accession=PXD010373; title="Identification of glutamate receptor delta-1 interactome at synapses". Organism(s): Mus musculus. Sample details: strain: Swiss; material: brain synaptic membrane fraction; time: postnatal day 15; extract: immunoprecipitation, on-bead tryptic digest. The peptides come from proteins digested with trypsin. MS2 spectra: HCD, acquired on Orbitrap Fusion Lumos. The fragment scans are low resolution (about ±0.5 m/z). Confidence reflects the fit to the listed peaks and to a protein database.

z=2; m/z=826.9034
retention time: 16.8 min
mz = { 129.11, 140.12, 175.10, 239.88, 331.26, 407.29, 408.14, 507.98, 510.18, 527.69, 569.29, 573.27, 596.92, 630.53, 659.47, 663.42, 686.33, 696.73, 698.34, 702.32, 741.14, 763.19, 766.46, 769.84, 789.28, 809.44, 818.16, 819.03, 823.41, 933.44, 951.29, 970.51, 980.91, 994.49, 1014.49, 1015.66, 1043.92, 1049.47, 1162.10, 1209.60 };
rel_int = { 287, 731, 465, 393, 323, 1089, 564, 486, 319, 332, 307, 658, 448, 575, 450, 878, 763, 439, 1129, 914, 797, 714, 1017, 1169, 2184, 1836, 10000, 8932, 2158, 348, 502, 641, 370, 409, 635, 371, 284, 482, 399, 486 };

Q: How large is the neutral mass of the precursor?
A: 1651.792 Da, where the mass equals 2 times (m/z − 1.00728).

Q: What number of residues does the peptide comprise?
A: 14 amino acid residues.

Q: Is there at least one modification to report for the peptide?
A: Negative.

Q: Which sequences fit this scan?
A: QEADEEKHLNQGVR (99%)

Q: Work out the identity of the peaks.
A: y(1) at 175.10, y(3) at 331.26, y(6) at 686.33, y(7) at 823.41, y(10) at 1209.60, y(12) 2+ at 698.34, b(6) at 702.32, y(8)-H2O at 933.44, precursor-H2O 2+ at 818.16